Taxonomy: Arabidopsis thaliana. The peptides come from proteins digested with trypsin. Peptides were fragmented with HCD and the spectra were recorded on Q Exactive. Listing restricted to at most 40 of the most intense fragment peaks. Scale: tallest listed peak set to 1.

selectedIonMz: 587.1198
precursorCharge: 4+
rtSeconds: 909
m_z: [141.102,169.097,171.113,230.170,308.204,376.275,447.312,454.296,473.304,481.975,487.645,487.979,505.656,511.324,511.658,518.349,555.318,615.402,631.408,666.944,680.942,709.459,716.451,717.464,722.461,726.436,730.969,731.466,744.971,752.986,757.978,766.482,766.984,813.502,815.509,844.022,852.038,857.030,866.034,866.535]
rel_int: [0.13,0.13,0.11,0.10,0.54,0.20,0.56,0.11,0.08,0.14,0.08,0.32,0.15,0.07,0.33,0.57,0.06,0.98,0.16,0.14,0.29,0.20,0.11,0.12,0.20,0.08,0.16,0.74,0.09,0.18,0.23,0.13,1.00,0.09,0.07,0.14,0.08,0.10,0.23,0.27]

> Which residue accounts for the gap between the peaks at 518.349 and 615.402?
A residue mass of 97.053, that of proline (P), matches the observed gap of 97.053.

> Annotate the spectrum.
376.275 → y1 +K[TMT6plex]
447.312 → y2 +A
518.349 → y3 +A
615.402 → y4 +P
308.204 → y4++
716.451 → y5 +T
813.502 → y6 +P
631.408 → b5++
680.942 → b6++ +V
454.296 → b6+++
731.466 → b7++ +T
487.979 → b7+++
766.984 → b8++ +A
511.658 → b8+++
815.509 → b9++ +P
866.034 → b10++ +T
866.535 → y7-H2O
722.461 → b7-H2O++
757.978 → b8-H2O++
857.030 → b10-H2O++
141.102 → internal AP-CO
169.097 → internal AP
230.170 → intact tag

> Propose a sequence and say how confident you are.
[TMT6plex]-K[TMT6plex]K[TMT6plex]SETVTAPTPAAK[TMT6plex]
Confidence: 0.99

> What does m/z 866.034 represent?
The peak at m/z 866.034 is b10++: the first 10 residues (KKSETVTAPT), charge 2+.

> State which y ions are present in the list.
y1, y2, y3, y4, y5 and y6.